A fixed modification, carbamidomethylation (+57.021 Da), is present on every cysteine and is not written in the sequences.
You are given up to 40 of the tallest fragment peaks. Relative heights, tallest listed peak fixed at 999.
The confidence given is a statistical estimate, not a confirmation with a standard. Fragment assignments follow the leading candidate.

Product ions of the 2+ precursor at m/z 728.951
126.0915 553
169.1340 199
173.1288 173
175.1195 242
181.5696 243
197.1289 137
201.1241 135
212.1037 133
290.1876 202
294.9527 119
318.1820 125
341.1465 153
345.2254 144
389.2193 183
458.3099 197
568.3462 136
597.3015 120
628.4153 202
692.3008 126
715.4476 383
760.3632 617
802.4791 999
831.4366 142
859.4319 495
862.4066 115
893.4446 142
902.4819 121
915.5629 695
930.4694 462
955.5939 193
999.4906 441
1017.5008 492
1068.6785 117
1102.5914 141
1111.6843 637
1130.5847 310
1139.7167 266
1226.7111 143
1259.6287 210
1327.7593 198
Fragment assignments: y1+ +R (175.1195), y8+ (955.5939), y9+ +I (1068.6785), y10+ +A (1139.7167), b2+ +K[Acetyl]F (318.1820), b3+ +A (389.2193), a2+ (290.1876), K(ac)-NH3 immonium (126.0915)
Proposed sequence: K[Acetyl]FAIEAIIK[Acetyl]AIR
Probability correct: 0.40
Precursor neutral mass: 1455.887 Da

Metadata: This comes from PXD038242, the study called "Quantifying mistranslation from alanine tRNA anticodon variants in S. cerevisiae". The sample is from Saccharomyces cerevisiae. The sample: material: cells; medium: medium lacking leucine and uracil. Digestion: trypsin. Recorded with HCD fragmentation (instrument: Orbitrap Eclipse).